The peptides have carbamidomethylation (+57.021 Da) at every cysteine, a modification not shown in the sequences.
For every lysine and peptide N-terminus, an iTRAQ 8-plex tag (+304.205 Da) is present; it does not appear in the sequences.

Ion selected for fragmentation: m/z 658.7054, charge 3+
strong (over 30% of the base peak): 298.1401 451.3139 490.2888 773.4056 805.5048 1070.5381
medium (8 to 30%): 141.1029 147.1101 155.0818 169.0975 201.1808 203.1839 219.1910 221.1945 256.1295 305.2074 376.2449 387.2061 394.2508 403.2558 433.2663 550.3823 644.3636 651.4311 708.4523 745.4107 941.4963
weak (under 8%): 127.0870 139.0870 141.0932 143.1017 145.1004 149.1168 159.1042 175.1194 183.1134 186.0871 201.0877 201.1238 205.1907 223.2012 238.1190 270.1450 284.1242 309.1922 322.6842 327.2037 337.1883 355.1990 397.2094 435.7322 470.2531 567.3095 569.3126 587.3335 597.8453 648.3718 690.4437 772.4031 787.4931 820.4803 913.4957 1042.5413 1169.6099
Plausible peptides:
#1 AGGPGEPAEVPGTVK | almost certain
Modified residues: only the fixed ones
Matched intensity: 76%
Backbone bonds with an ion: 12 of 14
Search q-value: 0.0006
Observed mass: 1973.094 Da
Order taken from the database: P4-G5, P7-A8
Assigned peaks: internal GP-CO = 127.09, internal PA-CO = 141.10, internal GP = 155.08, internal PA = 169.10, internal TV-H2O = 183.11, internal AE = 201.09, internal TV = 201.12, internal PGT-H2O = 238.12, internal PGT = 256.13, internal PGE = 284.12, internal EPA = 298.14, b1 = 376.24, y5-H2O++ = 394.25, internal PAEV = 397.21, y5++ = 403.26, b2 = 433.27, y1 = 451.31, b3 = 490.29, y2 = 550.38, b5 = 644.36, y3 = 651.43, y4-H2O = 690.44, y4 = 708.45, a6 = 745.41, b6 = 773.41, y5-H2O = 787.49, y5 = 805.50, a8 = 913.50, b8 = 941.50, a9 = 1042.54, b9 = 1070.54, b10 = 1169.61

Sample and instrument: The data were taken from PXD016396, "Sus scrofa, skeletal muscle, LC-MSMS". The sample is from Sus scrofa domesticus. Conditions of this sample: run type: fraction series; strain: Duroc x Landrace x Large White crossbred; material: longissimus dorsi skeletal muscle; multiplexed diets: control (1.31% lysine), lysine deficiency (0.83% lysine), lysine rescue, pooled reference; fraction: 8. The digest was prepared with trypsin. The measurements used Orbitrap Fusion as the mass spectrometer and HCD for fragmentation.